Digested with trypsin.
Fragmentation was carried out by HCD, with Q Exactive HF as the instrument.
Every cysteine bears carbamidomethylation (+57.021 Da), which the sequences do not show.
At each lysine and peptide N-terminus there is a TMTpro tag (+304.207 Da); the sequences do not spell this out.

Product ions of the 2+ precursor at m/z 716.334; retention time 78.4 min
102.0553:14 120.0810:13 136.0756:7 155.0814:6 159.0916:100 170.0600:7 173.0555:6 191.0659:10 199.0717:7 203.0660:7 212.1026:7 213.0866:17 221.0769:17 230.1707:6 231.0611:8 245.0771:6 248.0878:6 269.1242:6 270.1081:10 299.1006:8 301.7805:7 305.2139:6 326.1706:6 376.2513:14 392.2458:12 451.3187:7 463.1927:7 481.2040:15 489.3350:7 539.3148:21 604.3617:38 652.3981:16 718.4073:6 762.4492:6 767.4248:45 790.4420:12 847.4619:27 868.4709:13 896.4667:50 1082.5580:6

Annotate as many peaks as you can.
[(102.06, "imm E"), (120.08, "imm F"), (159.09, "imm W"), (203.07, "y2-18"), (221.08, "y2"), (245.08, "int(DE)"), (305.21, "whole tag"), (392.25, "b1"), (539.31, "b2"), (652.40, "b3"), (767.42, "b4"), (868.47, "a5"), (896.47, "b5")]

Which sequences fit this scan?
SFLDEWESD
Probability correct: 0.99